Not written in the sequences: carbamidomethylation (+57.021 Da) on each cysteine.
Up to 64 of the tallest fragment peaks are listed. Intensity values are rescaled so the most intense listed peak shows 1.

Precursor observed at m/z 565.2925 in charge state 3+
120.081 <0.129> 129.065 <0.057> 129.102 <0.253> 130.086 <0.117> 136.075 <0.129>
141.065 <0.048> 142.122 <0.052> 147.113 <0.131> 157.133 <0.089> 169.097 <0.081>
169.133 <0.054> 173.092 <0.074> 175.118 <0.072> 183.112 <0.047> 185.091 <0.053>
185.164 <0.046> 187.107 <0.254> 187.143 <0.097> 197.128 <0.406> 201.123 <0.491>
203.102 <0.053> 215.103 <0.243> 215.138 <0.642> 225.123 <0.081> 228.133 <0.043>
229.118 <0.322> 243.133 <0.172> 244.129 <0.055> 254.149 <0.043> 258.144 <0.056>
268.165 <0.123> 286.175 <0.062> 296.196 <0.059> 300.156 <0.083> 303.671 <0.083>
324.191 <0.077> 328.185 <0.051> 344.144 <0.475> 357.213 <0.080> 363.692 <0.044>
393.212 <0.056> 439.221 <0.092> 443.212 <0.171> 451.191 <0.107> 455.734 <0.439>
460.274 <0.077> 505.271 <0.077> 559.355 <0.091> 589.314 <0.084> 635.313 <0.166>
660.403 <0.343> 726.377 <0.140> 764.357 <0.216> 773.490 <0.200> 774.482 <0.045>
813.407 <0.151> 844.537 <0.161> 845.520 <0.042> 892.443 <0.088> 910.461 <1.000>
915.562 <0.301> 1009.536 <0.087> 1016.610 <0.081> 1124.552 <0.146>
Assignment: ELVDIDVPSHELAEK
Confidence: confident, 99%
Alternatives: none
PTMs: none
Chemical formula: C74H120N18O27
Monoisotopic mass: 1692.8570 Da
Precursor error: -0.8 ppm
Bonds covered: 9 of 14
Protein match: Phenylalanine--tRNA ligase beta subunit (pheT, Q8CWX2)
Location: 10-24
Peak annotations:
120.081 <0.129>[unassigned] 129.065 <0.057>[unassigned] 129.102 <0.253>[y1-H2O] 130.086 <0.117>[y1-NH3] 136.075 <0.129>[unassigned]
141.065 <0.048>[unassigned] 142.122 <0.052>[unassigned] 147.113 <0.131>[y1] 157.133 <0.089>[unassigned] 169.097 <0.081>[unassigned]
169.133 <0.054>[unassigned] 173.092 <0.074>[unassigned] 175.118 <0.072>[unassigned] 183.112 <0.047>[unassigned] 185.091 <0.053>[unassigned]
185.164 <0.046>[unassigned] 187.107 <0.254>[unassigned] 187.143 <0.097>[unassigned] 197.128 <0.406>[unassigned] 201.123 <0.491>[unassigned]
203.102 <0.053>[unassigned] 215.103 <0.243>[unassigned] 215.138 <0.642>[a2] 225.123 <0.081>[b2-H2O] 228.133 <0.043>[unassigned]
229.118 <0.322>[unassigned] 243.133 <0.172>[b2] 244.129 <0.055>[unassigned] 254.149 <0.043>[unassigned] 258.144 <0.056>[y2-H2O]
268.165 <0.123>[unassigned] 286.175 <0.062>[unassigned] 296.196 <0.059>[unassigned] 300.156 <0.083>[unassigned] 303.671 <0.083>[unassigned]
324.191 <0.077>[b3-H2O] 328.185 <0.051>[internal LVD] 344.144 <0.475>[internal DID] 357.213 <0.080>[unassigned] 363.692 <0.044>[y6²⁺]
393.212 <0.056>[unassigned] 439.221 <0.092>[b4-H2O] 443.212 <0.171>[internal VDID] 451.191 <0.107>[internal PSHE] 455.734 <0.439>[y8²⁺]
460.274 <0.077>[y4] 505.271 <0.077>[y9²⁺] 559.355 <0.091>[unassigned] 589.314 <0.084>[y5] 635.313 <0.166>[internal PSHELA]
660.403 <0.343>[unassigned] 726.377 <0.140>[y6] 764.357 <0.216>[unassigned] 773.490 <0.200>[unassigned] 774.482 <0.045>[unassigned]
813.407 <0.151>[y7] 844.537 <0.161>[unassigned] 845.520 <0.042>[unassigned] 892.443 <0.088>[y8-H2O] 910.461 <1.000>[y8]
915.562 <0.301>[unassigned] 1009.536 <0.087>[y9] 1016.610 <0.081>[unassigned] 1124.552 <0.146>[y10]

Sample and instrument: Sample origin: Streptococcus mutans serotype C. Experimental condition: material: cytoplasmic membrane; medium: Terleckyj defined medium; genotype: wild type. Protease used: trypsin. The experiment used Q Exactive HF as its mass spectrometer.